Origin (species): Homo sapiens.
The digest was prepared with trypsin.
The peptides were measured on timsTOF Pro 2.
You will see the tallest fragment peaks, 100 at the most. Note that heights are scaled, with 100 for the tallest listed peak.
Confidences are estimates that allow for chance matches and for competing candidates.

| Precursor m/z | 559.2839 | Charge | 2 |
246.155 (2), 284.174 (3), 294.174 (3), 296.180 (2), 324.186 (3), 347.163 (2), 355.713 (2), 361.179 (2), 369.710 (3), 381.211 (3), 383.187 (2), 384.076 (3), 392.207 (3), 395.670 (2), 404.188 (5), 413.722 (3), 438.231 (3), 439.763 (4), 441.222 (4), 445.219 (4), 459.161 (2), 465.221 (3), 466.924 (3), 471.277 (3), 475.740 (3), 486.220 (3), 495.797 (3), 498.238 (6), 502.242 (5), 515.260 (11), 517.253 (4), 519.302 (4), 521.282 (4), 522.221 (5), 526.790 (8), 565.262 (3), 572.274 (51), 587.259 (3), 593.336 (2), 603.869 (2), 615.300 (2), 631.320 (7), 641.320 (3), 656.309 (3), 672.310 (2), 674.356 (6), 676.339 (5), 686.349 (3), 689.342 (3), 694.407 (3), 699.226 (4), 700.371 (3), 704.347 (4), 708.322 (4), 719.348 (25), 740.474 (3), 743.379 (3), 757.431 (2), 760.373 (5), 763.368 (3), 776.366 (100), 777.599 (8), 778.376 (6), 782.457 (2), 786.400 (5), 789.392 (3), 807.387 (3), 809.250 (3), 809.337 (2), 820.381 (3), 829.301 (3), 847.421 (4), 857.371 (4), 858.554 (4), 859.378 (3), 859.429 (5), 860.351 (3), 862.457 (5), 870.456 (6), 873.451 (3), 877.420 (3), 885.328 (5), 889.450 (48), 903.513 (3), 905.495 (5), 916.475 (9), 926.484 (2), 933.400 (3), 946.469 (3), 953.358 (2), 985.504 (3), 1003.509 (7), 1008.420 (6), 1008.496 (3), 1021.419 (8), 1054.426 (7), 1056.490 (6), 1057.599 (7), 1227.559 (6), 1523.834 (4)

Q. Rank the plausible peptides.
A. EVLGFGGPDAR
Confidence: high

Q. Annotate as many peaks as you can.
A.
ion	m/z
y8	776.366
y6	572.274
y9	889.450
y7	719.348
y5	515.260
y5-17	498.238
b3-18	324.186
b4-18	381.211
y2	246.155
y3	361.179

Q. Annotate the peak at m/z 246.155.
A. m/z 246.155 represents y2, namely the last 2 residues (AR), charge 1+.

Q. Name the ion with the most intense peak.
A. m/z 776.366 is labelled y8, which refers to the last 8 residues (GFGGPDAR), charge 1+.